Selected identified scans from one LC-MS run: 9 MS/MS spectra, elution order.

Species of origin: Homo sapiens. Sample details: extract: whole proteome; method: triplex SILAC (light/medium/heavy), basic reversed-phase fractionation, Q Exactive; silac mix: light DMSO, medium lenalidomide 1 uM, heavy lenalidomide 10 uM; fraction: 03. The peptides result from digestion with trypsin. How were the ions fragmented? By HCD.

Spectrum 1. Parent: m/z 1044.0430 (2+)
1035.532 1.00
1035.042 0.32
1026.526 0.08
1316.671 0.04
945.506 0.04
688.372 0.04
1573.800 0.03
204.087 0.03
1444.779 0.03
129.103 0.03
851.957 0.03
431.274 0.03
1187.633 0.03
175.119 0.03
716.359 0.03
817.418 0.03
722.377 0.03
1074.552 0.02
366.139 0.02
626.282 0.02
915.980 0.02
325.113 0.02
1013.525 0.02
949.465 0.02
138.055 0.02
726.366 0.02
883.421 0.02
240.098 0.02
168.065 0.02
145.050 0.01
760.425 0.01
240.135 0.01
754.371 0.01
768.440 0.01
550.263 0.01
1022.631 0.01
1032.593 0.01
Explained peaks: y1 at 175.119, b2-NH3 at 240.098, y3 at 431.274, b5-NH3 at 626.282, y5 at 688.372, b6-NH3 at 754.371, y6 at 817.418, b7-NH3 at 883.421, y14++ at 915.980, y7 at 945.506, b8 at 1013.525, precursor-H2O++ at 1035.042, precursor-NH3++ at 1035.532, y8 at 1074.552, y9 at 1187.633, y10 at 1316.671, y11 at 1444.779, y12 at 1573.800
Possible peptides:
1. QQEKEKELEKEQEKQR - 0.99
Mass error: +2.9 ppm
Intensity explained: 81%
Bonds covered: 11 of 15

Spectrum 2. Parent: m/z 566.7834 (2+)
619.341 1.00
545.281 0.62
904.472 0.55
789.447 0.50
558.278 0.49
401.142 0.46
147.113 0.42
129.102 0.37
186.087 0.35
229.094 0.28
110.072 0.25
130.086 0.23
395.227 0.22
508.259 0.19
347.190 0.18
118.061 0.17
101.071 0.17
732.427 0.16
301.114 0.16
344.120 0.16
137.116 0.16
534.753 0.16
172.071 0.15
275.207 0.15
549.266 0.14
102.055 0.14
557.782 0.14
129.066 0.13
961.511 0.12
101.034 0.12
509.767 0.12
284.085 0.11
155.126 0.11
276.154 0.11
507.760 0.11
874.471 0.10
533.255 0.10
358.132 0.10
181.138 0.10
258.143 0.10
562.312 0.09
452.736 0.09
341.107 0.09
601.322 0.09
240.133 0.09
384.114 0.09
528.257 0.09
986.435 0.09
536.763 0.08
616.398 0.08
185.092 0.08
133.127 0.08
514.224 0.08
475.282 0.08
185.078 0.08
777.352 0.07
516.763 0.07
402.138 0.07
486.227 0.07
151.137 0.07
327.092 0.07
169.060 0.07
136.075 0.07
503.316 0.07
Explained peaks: b1 at 101.034, Imm-Q at 101.071, Imm-E at 102.055, y1-H2O at 129.102, y1-NH3 at 130.086, y1 at 147.113, b2 at 229.094, y2-H2O at 258.143, y2 at 276.154, internal QDG at 301.114, b3-NH3 at 327.092, b3 at 344.120, y3 at 347.190, b4-NH3 at 384.114, y8++ at 395.227, b4 at 401.142, y9++ at 452.736, y4 at 475.282, a5 at 486.227, y10-H2O++ at 507.760, y10-NH3++ at 508.259, b5 at 514.224, y10++ at 516.763, precursor-H2O++ at 557.782, precursor-NH3++ at 558.278, y5 at 562.312, y6-H2O at 601.322, y6 at 619.341, y7 at 732.427, y8 at 789.447, y9 at 904.472
Possible peptides:
1. [+43.0058]-GQDGIGSKAEK - 0.99
Mass error: +0.2 ppm
Intensity explained: 62%
Bonds covered: 10 of 10

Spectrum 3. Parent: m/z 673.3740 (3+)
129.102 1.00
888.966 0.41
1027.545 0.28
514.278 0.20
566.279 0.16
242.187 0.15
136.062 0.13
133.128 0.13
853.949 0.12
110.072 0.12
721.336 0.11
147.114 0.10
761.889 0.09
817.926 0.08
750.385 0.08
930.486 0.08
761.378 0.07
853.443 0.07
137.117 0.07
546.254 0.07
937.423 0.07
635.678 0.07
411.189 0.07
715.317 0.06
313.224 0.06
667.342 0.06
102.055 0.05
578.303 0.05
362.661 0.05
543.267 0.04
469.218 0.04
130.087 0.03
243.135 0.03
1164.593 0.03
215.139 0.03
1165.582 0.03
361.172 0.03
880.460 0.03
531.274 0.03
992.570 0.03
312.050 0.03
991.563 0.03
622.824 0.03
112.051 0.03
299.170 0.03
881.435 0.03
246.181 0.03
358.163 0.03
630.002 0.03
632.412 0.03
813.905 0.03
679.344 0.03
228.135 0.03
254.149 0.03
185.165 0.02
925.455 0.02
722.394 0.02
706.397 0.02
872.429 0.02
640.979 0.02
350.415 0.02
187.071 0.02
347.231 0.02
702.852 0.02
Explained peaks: Imm-H at 110.072, y1-H2O at 129.102, y1-NH3 at 130.087, y1 at 147.114, b2 at 242.187, y2 at 246.181, b3 at 313.224, y3 at 347.231, y10++ at 514.278, y18+++ at 635.678, y14++ at 761.378, y15++ at 817.926, y16++ at 853.443, y16++ iso1 at 853.949, y17-NH3++ at 880.460, y17++ at 888.966, y9 at 930.486, b9 at 991.563, b9 iso1 at 992.570, y10 at 1027.545, y11 at 1164.593
Possible peptides:
1. LKAALTQQHPPVTNGDTVK - 0.99
Mass error: +2.2 ppm
Intensity explained: 60%
Bonds covered: 11 of 18

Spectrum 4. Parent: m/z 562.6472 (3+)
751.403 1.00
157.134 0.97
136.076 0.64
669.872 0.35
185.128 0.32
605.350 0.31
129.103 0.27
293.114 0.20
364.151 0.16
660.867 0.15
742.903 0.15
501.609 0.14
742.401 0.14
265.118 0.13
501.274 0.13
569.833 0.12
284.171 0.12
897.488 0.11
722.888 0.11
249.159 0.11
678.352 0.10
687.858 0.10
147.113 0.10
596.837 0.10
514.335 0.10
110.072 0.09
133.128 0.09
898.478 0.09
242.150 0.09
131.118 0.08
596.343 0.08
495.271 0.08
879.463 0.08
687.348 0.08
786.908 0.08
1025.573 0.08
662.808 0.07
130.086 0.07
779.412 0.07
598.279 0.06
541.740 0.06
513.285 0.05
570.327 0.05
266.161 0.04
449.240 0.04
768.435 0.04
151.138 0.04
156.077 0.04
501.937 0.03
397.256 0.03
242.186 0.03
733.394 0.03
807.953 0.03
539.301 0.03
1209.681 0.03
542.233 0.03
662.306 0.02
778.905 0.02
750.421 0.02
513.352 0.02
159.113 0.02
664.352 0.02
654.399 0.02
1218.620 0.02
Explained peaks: Imm-H at 110.072, y1-H2O at 129.103, y1-NH3 at 130.086, Imm-Y at 136.076, y1 at 147.113, a2 at 157.134, b2 at 185.128, internal LK at 242.186, internal YE-CO at 265.118, y2-H2O at 266.161, y2 at 284.171, internal YE at 293.114, internal YEA at 364.151, y3 at 397.256, y7++ at 449.240, y12+++ at 501.274, y12+++ iso1 at 501.609, y8++ at 513.285, y9++ at 569.833, y10-H2O++ at 596.343, y10-NH3++ at 596.837, y10++ at 605.350, y5 at 654.399, y11-H2O++ at 660.867, y11++ at 669.872, y12-H2O++ at 742.401, y12-H2O++ iso1 at 742.903, y6-H2O at 750.421, y12++ at 751.403, y6 at 768.435, y13++ at 807.953, y7-H2O at 879.463, y8 at 1025.573
Possible peptides:
1. ALYEALKENEKLHK - 0.99
Mass error: +2.9 ppm
Intensity explained: 77%
Bonds covered: 12 of 13

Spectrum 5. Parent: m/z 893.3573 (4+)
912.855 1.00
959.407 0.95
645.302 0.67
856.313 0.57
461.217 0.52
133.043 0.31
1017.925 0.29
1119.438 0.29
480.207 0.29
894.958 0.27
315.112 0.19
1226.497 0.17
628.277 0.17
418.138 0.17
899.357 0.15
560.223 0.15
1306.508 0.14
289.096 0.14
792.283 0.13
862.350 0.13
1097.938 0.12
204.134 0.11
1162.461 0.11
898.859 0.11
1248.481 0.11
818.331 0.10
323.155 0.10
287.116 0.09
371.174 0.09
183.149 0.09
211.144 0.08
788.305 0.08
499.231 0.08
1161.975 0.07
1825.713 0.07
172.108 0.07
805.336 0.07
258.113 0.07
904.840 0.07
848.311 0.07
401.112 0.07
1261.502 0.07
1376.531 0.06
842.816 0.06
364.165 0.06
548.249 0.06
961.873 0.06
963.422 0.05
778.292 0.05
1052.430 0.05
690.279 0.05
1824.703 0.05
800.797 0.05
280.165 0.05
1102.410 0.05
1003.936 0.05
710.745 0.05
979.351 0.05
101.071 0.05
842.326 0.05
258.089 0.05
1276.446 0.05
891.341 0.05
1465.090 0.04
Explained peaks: Imm-Q at 101.071, a1 at 133.043, internal LP-CO at 183.149, y2 at 204.134, internal LP at 211.144, internal C[+57.0215]P at 258.089, internal C[+57.0215]Q at 289.096, internal C[+57.0215]PG at 315.112, y6++ at 323.155, y3 at 364.165, internal PLC[+57.0215] at 371.174, internal C[+57.0215]QE at 418.138, y4 at 461.217, y9++ at 480.207, internal PLC[+57.0215]Q at 499.231, y5 at 548.249, y10++ at 560.223, y6-NH3 at 628.277, y6 at 645.302, b5 at 690.279, b11++ at 710.745, y7-NH3 at 788.305, b12++ at 792.283, y7 at 805.336, b13++ at 856.313, y8 at 862.350, b14++ at 912.855, y9 at 959.407, b7 at 979.351, b16++ at 1017.925, b17++ at 1097.938, y10-NH3 at 1102.410, y10 at 1119.438, b18++ at 1161.975, b19++ at 1226.497, y11 at 1248.481, b9 at 1276.446, b20++ at 1306.508, y12 at 1376.531, b14 at 1824.703, b14 iso1 at 1825.713
Possible peptides:
1. C[+57.0215]RC[+57.0215]NVC[+57.0215]EC[+57.0215]HSGYQLPLC[+57.0215]QEC[+57.0215]PGC[+57.0215]PSPC[+57.0215]GK - 0.99
Mass error: +1.3 ppm
Intensity explained: 81%
Bonds covered: 19 of 28

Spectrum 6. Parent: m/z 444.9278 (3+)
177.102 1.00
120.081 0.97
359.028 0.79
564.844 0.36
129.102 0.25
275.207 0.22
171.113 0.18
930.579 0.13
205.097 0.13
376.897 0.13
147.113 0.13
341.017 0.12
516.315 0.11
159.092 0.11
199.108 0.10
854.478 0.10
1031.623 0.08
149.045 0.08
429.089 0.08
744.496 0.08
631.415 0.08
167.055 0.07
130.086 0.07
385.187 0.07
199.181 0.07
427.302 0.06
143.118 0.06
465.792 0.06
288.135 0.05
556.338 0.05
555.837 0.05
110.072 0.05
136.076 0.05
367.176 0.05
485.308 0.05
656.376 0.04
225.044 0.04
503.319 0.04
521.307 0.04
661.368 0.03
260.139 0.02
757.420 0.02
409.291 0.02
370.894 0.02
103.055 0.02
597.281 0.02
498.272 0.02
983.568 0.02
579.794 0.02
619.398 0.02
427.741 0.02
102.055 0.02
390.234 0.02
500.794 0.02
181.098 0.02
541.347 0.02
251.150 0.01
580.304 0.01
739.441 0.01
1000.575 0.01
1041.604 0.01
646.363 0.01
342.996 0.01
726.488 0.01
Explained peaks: Imm-F at 120.081, y1-H2O at 129.102, y1-NH3 at 130.086, y1 at 147.113, Imm-W at 159.092, internal PT-CO at 171.113, a2 at 177.102, internal PT-H2O at 181.098, internal PT at 199.108, b2 at 205.097, internal TW-CO at 260.139, y2 at 275.207, internal TW at 288.135, y9+++ at 376.897, b4-H2O at 385.187, y3 at 390.234, y7++ at 465.792, y4-H2O at 485.308, internal PTWL at 498.272, y4 at 503.319, y8++ at 516.315, internal WLKL at 541.347, y9-H2O++ at 555.837, y9-H2O++ iso1 at 556.338, y9++ at 564.844, y5 at 631.415, y6-H2O at 726.488, y6 at 744.496, y7 at 930.579, y8 at 1031.623
Possible peptides:
1. GFPTWLKLDKK - 0.99
Mass error: +1.1 ppm
Intensity explained: 69%
Bonds covered: 9 of 10

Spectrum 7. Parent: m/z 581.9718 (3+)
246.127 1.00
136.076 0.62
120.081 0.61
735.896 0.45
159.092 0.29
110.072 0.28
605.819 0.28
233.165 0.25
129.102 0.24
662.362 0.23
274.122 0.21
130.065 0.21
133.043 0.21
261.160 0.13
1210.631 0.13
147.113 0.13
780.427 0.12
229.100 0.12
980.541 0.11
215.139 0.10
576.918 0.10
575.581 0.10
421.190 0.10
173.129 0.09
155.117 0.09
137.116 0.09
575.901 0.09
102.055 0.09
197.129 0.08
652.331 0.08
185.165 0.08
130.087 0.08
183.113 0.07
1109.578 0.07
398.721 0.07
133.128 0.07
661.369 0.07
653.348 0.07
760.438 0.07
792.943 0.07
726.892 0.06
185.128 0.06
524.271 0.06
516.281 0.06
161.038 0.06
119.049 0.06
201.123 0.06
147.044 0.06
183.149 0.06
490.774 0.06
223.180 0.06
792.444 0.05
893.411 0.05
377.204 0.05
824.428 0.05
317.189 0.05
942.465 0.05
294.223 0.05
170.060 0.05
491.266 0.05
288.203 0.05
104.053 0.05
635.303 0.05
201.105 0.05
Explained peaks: Imm-E at 102.055, Imm-F at 120.081, y1-H2O at 129.102, y1-NH3 at 130.087, a1 at 133.043, y1 at 147.113, internal SL-CO at 173.129, internal SL-H2O at 183.113, internal LT-H2O at 197.129, internal SL at 201.123, internal LT at 215.139, internal LF-CO at 233.165, a2 at 246.127, internal LF at 261.160, b2 at 274.122, y3 at 377.204, b3 at 421.190, y8++ at 490.774, y4 at 524.271, y10++ at 605.819, y5-NH3 at 635.303, y5 at 652.331, y11++ at 662.362, y12-H2O++ at 726.892, y12++ at 735.896, y6 at 780.427, y13++ at 792.444, y13++ iso1 at 792.943, y8 at 980.541, y9 at 1109.578, y10 at 1210.631
Possible peptides:
1. C[+57.0215]LFLTESLKQFTEK - 0.99
Mass error: +1.3 ppm
Intensity explained: 62%
Bonds covered: 11 of 13

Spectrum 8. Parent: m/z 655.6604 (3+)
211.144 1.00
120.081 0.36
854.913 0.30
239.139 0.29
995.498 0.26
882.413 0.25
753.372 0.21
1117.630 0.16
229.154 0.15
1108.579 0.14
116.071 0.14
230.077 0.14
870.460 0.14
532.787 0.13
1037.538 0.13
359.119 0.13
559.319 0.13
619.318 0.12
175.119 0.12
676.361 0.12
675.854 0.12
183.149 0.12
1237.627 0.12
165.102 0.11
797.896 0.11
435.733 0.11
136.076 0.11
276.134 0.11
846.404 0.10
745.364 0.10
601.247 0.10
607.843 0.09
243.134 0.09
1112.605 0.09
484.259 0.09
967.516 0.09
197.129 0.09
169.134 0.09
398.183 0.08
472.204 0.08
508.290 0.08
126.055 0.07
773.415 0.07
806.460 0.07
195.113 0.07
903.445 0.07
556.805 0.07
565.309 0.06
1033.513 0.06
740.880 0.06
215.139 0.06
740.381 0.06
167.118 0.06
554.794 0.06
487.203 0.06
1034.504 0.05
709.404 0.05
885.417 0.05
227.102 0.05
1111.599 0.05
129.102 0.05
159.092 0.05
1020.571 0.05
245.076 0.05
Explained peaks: a1 at 116.071, Imm-F at 120.081, y1 at 175.119, a2 at 229.154, b2-H2O at 239.139, internal NDE at 359.119, internal LNDE at 472.204, internal DELE at 487.203, y9++ at 554.794, y4 at 565.309, y10++ at 619.318, y11++ at 675.854, y11++ iso1 at 676.361, y12++ at 740.381, y12++ iso1 at 740.880, y6 at 753.372, y13++ at 797.896, y14-NH3++ at 846.404, y14++ at 854.913, y7 at 882.413, y8 at 995.498, y9 at 1108.579, y10 at 1237.627
Possible peptides:
1. [+42.0106]-TLNDELEIIEGMKFDR - 0.99
Mass error: +1.7 ppm
Intensity explained: 44%
Bonds covered: 11 of 15

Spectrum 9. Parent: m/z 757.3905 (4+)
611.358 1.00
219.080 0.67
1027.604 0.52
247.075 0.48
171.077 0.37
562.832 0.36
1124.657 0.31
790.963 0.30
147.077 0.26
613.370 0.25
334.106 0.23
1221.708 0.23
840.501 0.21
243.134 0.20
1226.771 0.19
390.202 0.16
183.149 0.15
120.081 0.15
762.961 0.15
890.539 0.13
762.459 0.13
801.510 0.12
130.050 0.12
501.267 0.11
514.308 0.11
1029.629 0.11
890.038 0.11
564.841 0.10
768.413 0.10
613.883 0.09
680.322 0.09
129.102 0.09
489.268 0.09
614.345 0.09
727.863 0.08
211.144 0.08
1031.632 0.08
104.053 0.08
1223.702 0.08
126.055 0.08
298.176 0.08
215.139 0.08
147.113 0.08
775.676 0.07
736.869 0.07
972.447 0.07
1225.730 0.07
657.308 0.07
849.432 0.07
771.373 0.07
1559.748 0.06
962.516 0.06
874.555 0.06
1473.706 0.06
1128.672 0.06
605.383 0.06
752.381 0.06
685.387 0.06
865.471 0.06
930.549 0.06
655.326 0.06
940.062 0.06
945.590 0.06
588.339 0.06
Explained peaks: Imm-M at 104.053, y1-H2O at 129.102, y1 at 147.113, internal PL-CO at 183.149, internal PL at 211.144, a2 at 219.080, b2 at 247.075, internal SPL at 298.176, b3 at 334.106, y9++ at 514.308, y10++ at 562.832, y11++ at 611.358, internal PETEVV at 655.326, internal PLSETE at 657.308, y7 at 801.510, y8 at 930.549, y9 at 1027.604, y10 at 1124.657, y11 at 1221.708
Possible peptides:
1. DMSPLSETEMALGKDVTPPPETEVVLIK - 0.90
Mass error: +3.0 ppm
Intensity explained: 49%
Bonds covered: 8 of 27